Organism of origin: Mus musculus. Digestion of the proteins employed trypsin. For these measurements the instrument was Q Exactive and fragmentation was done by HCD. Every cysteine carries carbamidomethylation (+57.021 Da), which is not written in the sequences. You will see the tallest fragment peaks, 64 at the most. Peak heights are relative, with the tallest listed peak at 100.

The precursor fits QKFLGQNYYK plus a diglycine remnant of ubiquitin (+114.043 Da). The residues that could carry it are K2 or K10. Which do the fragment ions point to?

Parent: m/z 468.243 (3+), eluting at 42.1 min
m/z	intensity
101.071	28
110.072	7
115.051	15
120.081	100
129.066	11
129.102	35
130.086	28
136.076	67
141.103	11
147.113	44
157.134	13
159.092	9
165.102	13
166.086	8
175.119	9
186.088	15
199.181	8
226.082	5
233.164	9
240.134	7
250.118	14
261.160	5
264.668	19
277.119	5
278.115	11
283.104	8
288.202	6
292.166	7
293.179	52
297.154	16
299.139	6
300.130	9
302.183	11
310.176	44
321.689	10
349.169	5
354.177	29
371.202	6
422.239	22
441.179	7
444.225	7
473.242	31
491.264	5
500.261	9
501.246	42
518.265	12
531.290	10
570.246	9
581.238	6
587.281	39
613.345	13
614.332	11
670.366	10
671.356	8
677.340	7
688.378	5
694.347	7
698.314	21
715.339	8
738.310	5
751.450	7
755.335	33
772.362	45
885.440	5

Localized to K2: QK(gg)FLGQNYYK. Compatible with y1 at 147.113, y2 at 310.176 and y6 at 772.362: K2. Not compatible: K10.

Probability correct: 99%
Fragment matches: 120.081 [immonium F], 136.076 [immonium Y], 772.362 [y6], 147.113 [y1], 310.176 [y2], 501.246 [b3-NH3], 587.281 [y4], 129.102 [y1-H2O], 755.335 [y6-NH3], 473.242 [y3], 354.177 [b2-NH3], 101.071 [a1], 130.086 [y1-NH3], 698.314 [y5-NH3], 186.088 [GQ internal], 250.118 [NY-CO internal], 613.345 [b4-H2O], 518.265 [b3], 278.115 [NY internal], 614.332 [b4-NH3], 670.366 [b5-H2O], 233.164 [FL-CO internal], 300.130 [GQN internal], 500.261 [b3-H2O], 715.339 [y5], 671.356 [b5-NH3], 441.179 [NYY internal], 292.166 [y2-H2O], 371.202 [b2], 885.440 [y7], 261.160 [FL internal], 688.378 [b5]